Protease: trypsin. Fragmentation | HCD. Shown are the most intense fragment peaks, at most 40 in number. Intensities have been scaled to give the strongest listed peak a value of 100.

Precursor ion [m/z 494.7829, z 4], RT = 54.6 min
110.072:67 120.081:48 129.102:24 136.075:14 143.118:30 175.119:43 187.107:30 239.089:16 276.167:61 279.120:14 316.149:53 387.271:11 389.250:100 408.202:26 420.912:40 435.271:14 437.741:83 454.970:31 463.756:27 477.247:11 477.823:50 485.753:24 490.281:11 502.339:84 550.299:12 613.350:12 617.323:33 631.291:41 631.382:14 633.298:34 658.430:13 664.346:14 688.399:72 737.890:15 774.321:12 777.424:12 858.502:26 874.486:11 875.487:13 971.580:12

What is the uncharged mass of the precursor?
1975.102 Da, where the mass equals 4 times (m/z − 1.00728).

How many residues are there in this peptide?
17 residues long.

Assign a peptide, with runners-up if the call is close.
HQLDHVFKIGIGELITR 99%

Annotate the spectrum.
110.072 = imm H | 120.081 = imm F | 175.119 = y1 | 276.167 = y2 | 316.149 = b5++ | 389.250 = y3 | 490.281 = prec-H2O++++ | 502.339 = y4 | 631.291 = b5 | 631.382 = y5 | 688.399 = y6 | 737.890 = b13++ | 858.502 = y8 | 971.580 = y9

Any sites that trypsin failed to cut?
The count is 1, after K8.

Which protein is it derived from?
Clustered mitochondria protein homolog (CLUH, O75153), residues 803 to 819.

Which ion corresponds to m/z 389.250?
The peak at m/z 389.250 is assigned to y3, which represents the last 3 residues (ITR), charge 1+.